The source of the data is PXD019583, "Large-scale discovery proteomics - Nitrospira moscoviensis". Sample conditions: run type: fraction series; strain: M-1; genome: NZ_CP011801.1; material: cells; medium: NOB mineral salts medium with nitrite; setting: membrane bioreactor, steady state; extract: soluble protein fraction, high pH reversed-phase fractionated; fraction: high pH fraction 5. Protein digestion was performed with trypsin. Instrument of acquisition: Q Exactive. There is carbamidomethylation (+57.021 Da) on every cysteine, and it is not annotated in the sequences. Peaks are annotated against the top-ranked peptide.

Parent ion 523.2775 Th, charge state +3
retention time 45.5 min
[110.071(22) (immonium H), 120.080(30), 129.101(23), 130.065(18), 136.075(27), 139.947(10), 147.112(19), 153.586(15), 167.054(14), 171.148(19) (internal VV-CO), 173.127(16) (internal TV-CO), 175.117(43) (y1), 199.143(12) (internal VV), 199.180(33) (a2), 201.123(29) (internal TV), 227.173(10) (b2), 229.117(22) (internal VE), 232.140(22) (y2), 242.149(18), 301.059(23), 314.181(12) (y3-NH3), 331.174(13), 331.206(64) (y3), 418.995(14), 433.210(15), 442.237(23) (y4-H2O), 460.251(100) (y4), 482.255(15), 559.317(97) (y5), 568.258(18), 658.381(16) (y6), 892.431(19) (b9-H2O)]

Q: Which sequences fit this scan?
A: IIGHEMAGTVVEVGR
Chance of being right: 99%

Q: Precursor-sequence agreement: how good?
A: Calculated m/z: 523.2802; error: -5.2 ppm.

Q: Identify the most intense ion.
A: m/z 460.251 corresponds to y4, i.e. the last 4 residues (EVGR), charge 1+.